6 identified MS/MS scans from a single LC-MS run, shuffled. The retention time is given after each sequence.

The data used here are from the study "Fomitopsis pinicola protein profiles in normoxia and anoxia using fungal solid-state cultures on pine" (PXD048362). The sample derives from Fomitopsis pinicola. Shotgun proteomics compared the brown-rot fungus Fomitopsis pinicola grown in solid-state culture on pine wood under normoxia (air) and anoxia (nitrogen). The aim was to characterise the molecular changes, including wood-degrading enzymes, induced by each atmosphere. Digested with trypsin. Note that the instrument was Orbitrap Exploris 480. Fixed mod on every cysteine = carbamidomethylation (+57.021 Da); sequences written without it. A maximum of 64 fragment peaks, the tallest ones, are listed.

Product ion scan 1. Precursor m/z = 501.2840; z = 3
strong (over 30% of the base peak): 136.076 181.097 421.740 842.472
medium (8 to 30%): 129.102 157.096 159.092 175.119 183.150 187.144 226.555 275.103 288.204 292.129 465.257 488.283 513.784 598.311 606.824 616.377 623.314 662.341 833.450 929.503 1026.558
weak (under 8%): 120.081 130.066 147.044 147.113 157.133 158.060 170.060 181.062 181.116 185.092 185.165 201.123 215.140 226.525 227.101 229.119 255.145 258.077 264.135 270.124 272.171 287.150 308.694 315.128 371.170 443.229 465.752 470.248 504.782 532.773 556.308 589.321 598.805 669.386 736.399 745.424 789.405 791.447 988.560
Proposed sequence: LKQDAIPLSYTPR (confidence 99%)
Fragment matches: 136.076 (imm. Y), 175.119 (y1), 255.145 (y2-NH3), 272.171 (y2), 315.128 (int(QDA)), 465.257 (y8-NH3++), 556.308 (b5), 623.314 (y5), 669.386 (b6), 736.399 (y6), 833.450 (y7), 929.503 (y8-NH3)
Likely also present: YQWPSPEKAEIR, 3+, precursor 501.92. Ions: 288.204 (y2), 292.129 (b2), 488.283 (y4), 616.377 (y5), 745.424 (y6), 842.472 (y7), 1026.558 (y9)
Elution time: 43.4 minutes

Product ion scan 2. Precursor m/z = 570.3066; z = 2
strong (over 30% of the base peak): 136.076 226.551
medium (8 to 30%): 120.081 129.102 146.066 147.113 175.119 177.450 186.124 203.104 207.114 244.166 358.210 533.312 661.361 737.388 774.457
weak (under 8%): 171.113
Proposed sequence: TTYLQTVASR (confidence 99%)
Fragment matches: 136.076 (imm. Y), 175.119 (y1), 203.104 (b2), 533.312 (y5), 661.361 (y6), 774.457 (y7)
Elution time: 35.4 minutes

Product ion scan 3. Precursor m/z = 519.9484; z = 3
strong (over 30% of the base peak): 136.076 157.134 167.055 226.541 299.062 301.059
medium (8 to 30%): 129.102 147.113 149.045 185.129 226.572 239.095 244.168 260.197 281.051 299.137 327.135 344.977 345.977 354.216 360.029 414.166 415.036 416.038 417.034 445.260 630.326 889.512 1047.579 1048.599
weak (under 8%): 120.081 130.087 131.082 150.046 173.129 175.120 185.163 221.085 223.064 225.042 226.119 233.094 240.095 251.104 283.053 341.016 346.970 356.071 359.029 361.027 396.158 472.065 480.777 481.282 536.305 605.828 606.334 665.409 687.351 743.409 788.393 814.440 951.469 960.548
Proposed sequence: ALYYSAPQKFEIK (confidence 99%)
Fragment matches: 120.081 (imm. F), 129.102 (y1-H2O), 130.087 (y1-NH3), 136.076 (imm. Y), 147.113 (y1), 157.134 (a2), 185.129 (b2), 260.197 (y2), 354.216 (int(PQK)), 414.166 (int(YYS)), 445.260 (y7++), 480.777 (y8++), 481.282 (y8++ M+1), 536.305 (y4), 605.828 (y10++), 606.334 (y10++ M+1), 630.326 (int(PQKFE)), 687.351 (y11++), 743.409 (int(PQKFEI)), 889.512 (y7), 960.548 (y8), 1047.579 (y9)
Elution time: 50.2 minutes

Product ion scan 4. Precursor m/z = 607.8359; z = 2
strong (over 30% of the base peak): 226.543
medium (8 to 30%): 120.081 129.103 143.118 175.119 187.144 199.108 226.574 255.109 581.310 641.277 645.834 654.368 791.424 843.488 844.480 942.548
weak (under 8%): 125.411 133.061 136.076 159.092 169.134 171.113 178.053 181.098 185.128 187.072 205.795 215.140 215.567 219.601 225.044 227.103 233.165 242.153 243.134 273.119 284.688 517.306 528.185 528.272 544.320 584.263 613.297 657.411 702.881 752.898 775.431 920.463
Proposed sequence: NGTVWLANALR (confidence 99%)
Fragment matches: 159.092 (imm. W), 175.119 (y1), 255.109 (b3-H2O), 273.119 (b3), 544.320 (y5), 657.411 (y6), 843.488 (y7), 942.548 (y8)
Elution time: 67.5 minutes

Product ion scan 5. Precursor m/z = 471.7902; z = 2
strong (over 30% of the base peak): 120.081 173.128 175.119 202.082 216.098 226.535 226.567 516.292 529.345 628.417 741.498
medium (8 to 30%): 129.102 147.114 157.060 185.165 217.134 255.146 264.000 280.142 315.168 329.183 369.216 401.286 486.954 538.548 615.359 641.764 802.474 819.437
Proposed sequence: SNLVQLIR (confidence 99%)
Fragment matches: 175.119 (y1), 202.082 (b2), 315.168 (b3), 401.286 (y3), 529.345 (y4), 628.417 (y5), 741.498 (y6)
Elution time: 53.3 minutes

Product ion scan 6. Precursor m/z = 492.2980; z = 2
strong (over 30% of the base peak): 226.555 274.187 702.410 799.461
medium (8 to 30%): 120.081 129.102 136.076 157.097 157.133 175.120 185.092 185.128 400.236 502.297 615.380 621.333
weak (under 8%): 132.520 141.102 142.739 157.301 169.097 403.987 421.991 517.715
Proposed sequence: IAPSILDVR (confidence 99%)
Fragment matches: 141.102 (int(AP-CO)), 157.097 (int(PS-CO)), 157.133 (a2), 169.097 (int(AP)), 175.120 (y1), 185.092 (int(PS)), 185.128 (b2), 274.187 (y2), 400.236 (y7++), 502.297 (y4), 615.380 (y5), 702.410 (y6), 799.461 (y7)
Elution time: 55.2 minutes